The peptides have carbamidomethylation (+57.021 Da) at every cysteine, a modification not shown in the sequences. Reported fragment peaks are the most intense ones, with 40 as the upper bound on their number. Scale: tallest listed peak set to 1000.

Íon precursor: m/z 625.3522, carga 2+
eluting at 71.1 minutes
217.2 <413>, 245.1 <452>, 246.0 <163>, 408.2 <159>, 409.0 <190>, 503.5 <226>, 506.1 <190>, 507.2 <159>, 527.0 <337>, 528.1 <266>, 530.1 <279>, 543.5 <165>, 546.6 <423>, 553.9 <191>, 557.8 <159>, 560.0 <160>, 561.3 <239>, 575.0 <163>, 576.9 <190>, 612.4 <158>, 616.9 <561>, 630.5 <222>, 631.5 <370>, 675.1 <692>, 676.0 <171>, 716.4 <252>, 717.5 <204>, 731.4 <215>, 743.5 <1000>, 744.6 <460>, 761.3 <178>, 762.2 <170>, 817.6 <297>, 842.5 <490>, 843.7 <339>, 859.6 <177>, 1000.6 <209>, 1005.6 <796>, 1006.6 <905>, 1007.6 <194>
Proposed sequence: MLYVLQQQVK
Match confidence: 99%
Mods: none
Explained intensity: 37%
Backbone bonds with an ion: 5 of 9
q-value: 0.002
Protein match: Protein moonraker (KIAA0753, Q2KHM9)
Precursor neutral mass: 1248.690 Da
Order taken from the database: Q6-K10
Peak identities: a2 at 217.2, b2 at 245.1, b3 at 408.2, y8²⁺ at 503.5, y9²⁺ at 560.0, y5 at 630.5, b6-NH3 at 731.4, y6 at 743.5, y6 13C at 744.6, y7 at 842.5, y8 at 1005.6

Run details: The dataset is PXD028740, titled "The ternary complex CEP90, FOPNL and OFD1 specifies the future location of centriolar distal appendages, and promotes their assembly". The sample was sourced from Homo sapiens. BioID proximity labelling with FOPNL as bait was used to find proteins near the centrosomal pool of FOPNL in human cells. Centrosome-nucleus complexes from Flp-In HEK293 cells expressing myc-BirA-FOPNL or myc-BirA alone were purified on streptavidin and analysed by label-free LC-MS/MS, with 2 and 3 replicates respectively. Experimental condition: strain: HEK293 Flp-In T-REx; material: centrosome-nucleus complexes; extract: streptavidin pull-down (BioID). The sample was digested using trypsin. Which instrument and fragmentation? Orbitrap Fusion and CID. Fragment m/z values are accurate only to about 0.5.